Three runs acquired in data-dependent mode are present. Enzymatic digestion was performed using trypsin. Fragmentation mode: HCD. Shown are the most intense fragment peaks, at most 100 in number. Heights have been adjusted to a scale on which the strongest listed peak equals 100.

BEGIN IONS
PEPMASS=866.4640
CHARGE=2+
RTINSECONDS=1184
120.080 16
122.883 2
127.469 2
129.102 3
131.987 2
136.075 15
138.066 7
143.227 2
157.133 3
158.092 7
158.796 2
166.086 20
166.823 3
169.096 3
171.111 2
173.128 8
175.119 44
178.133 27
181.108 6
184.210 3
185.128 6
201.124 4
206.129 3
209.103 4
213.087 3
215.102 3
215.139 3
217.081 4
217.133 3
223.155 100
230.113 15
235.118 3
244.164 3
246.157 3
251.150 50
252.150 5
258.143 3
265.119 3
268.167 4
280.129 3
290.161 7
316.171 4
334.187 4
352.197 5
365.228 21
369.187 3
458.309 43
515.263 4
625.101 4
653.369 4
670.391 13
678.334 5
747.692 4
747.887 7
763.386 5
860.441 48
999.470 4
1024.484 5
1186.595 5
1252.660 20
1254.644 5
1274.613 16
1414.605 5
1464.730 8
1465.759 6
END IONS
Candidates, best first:
1) HITYYLDRPDVLAR, confident
Elemental formula: C79H122N22O22; Matched intensity: 53%; Backbone bonds with an ion: 8 of 13; Stretches of unproven order: H1-I2, L6-R8, P9-D10, V11-L12
Interpreted peaks: 136.075 imm. Y, 157.133 int LA-CO, 158.092 y1-NH3+, 175.119 y1+, 185.128 int LA, 213.087 int PD, 215.102 int DV, 215.139 int IT, 223.155 a2+, 246.157 y2+, 251.150 b2+, 265.119 int TY, 334.187 b3-H2O+, 352.197 b3+, 369.187 int DRP, 458.309 y4+, 515.263 b4+, 653.369 y6-NH3+, 670.391 y6+, 678.334 b5+, 1274.613 b10+, 1464.730 y12-NH3+